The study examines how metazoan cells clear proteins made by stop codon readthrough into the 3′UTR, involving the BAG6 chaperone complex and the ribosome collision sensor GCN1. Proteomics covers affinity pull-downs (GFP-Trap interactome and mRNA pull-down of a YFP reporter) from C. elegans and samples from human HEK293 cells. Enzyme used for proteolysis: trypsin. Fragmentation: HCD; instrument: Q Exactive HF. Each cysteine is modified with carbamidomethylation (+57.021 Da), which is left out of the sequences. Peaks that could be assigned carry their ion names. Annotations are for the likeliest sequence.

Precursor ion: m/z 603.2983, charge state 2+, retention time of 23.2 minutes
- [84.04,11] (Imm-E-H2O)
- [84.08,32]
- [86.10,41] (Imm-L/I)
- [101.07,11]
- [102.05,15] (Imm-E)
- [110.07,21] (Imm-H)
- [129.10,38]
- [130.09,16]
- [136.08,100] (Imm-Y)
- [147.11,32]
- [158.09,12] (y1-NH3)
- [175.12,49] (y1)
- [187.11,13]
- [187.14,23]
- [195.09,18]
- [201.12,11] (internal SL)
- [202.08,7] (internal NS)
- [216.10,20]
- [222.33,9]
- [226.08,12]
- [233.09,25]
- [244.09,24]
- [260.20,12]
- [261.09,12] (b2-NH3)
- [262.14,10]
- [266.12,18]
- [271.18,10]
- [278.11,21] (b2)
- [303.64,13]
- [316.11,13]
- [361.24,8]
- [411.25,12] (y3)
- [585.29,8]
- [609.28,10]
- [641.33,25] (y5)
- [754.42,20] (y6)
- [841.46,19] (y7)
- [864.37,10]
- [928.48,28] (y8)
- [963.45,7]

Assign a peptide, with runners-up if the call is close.
1) YNSSLTEHVR - almost certain, 99%

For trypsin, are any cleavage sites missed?
No, none.

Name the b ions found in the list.
b2.